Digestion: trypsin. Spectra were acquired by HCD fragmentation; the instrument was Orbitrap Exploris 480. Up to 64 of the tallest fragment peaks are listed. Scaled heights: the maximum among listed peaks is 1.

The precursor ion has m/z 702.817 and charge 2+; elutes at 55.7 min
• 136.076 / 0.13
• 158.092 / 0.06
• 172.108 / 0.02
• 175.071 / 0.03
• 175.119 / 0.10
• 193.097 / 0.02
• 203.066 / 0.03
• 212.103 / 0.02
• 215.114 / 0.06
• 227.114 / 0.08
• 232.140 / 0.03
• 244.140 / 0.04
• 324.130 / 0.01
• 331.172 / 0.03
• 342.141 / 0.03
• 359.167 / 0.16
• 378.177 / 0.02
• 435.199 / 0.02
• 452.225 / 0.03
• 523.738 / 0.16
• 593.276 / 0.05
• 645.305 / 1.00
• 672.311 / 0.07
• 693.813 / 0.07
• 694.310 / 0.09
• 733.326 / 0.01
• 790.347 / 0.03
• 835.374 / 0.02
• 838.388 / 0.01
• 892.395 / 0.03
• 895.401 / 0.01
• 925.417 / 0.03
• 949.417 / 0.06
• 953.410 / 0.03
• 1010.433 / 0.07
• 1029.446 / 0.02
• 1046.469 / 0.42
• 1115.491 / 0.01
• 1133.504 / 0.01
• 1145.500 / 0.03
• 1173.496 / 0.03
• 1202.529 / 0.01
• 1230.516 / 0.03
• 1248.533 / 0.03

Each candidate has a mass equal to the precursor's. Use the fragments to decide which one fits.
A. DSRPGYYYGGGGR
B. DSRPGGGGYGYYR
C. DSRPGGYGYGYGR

It's C: DSRPGGYGYGYGR. b and y ions with a match: 11 for A, 10 for B and 18 for C.

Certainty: confident, 99%
Annotated peaks: 175.12 y_1 | 232.14 y_2 | 452.23 y_4 | 672.31 y_6 | 835.37 y_7 | 892.40 y_8 | 949.42 y_9 | 1046.47 y_10 | 523.74 y_10²⁺ | 645.31 y_12²⁺ | 203.07 b_2 | 359.17 b_3 | 733.33 b_7 | 790.35 b_8 | 953.41 b_9 | 1010.43 b_10 | 1173.50 b_11 | 1230.52 b_12 | 158.09 y_1-NH3 | 215.11 y_2-NH3 | 378.18 y_3-NH3 | 435.20 y_4-NH3 | 1029.45 y_10-NH3 | 593.28 y_11-NH3²⁺ | 342.14 b_3-NH3 | 175.07 a_2 | 331.17 a_3 | 925.42 a_9 | 1145.50 a_11 | 1202.53 a_12 | 693.81 precursor-H2O²⁺ | 694.31 precursor-NH3²⁺ | 212.10 PGG internal | 244.14 SR internal | 136.08 immonium Y